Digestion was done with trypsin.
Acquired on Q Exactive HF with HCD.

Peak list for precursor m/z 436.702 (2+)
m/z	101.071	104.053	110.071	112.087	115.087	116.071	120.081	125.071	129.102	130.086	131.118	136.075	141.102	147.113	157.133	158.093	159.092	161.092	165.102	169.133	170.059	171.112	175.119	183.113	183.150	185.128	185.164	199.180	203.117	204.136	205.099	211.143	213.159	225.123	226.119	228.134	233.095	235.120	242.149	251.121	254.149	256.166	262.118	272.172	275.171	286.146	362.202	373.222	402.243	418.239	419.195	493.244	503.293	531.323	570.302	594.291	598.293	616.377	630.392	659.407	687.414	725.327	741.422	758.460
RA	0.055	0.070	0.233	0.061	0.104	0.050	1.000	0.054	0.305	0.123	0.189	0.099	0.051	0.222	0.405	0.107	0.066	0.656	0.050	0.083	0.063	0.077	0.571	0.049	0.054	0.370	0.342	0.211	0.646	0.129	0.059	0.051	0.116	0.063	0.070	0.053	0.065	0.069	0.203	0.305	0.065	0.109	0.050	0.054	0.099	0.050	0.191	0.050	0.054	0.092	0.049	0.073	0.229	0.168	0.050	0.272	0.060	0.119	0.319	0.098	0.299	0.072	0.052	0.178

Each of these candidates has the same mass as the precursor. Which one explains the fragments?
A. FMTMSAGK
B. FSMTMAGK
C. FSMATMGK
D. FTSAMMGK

Which one? A, FMTMSAGK. b and y ions matched to peaks: 7 for A, 4 for B, 3 for C and 3 for D.

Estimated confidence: confident
Marked peaks:
- imm F, 120.08
- y1-H2O, 129.10
- a2, 251.12
- y6, 594.29
- y1, 147.11
- y4, 362.20
- y2, 204.14
- y1-NH3, 130.09
- y3, 275.17
- y5, 493.24
- y7, 725.33
- imm M, 104.05